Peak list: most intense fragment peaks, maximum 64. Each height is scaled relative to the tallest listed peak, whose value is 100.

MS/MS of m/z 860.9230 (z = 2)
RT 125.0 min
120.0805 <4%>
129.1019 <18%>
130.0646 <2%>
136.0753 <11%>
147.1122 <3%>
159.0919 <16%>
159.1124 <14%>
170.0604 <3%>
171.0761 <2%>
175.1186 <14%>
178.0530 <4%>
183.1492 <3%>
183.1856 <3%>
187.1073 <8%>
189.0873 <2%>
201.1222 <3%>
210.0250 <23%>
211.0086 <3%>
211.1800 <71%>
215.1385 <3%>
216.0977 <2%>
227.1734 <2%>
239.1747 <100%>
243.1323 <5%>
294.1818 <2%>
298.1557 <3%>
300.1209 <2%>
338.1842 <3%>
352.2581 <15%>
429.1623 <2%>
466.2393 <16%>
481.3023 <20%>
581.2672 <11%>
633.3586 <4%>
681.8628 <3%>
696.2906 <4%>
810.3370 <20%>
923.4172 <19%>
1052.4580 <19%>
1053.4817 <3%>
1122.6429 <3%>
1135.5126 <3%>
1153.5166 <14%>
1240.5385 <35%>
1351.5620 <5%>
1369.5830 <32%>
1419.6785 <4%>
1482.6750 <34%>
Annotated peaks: y1+ 175.1186 | y2+ 338.1842 | y3+ 466.2393 | y4+ 581.2672 | y5+ 696.2906 | y6+ 810.3370 | y7+ 923.4172 | y8+ 1052.4580 | y9+ 1153.5166 | y10+ 1240.5385 | y11+ 1369.5830 | y12+ 1482.6750 | b2+ 239.1747 | b3+ 352.2581 | b4+ 481.3023 | y9-H2O+ 1135.5126 | y11-H2O+ 1351.5620 | a2+ 211.1800 | internal ST-H2O 171.0761 | internal ST 189.0873 | internal IE-CO 215.1385 | internal LI 227.1734 | internal IE 243.1323 | Imm-Y 136.0753
Proposed peptide: (+26.02)-VLIESTELNDDQYR, 85%; alternatively something else, 15%
Theoretical neutral mass: 1719.8315 Da | Mass error: -0.1 ppm | Backbone bonds with an ion: 12 of 13 | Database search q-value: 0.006 | Stretches of unproven order: V1-L2

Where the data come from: Biological source: Drosophila melanogaster. Co-immunoprecipitation mass spectrometry was used to find endogenous interactors of the Drosophila adiponectin receptor (AdipoR). Myc-tagged AdipoR was pulled down with anti-Myc beads from larvae that express it ubiquitously. Wild-type larvae and larvae expressing an unrelated Myc-tagged seven-pass membrane protein (Smo-myc) served as negative controls, and co-expression with human adiponectin served as a positive control, each in triplicate. Protease for the digest: trypsin. Measured on Q Exactive.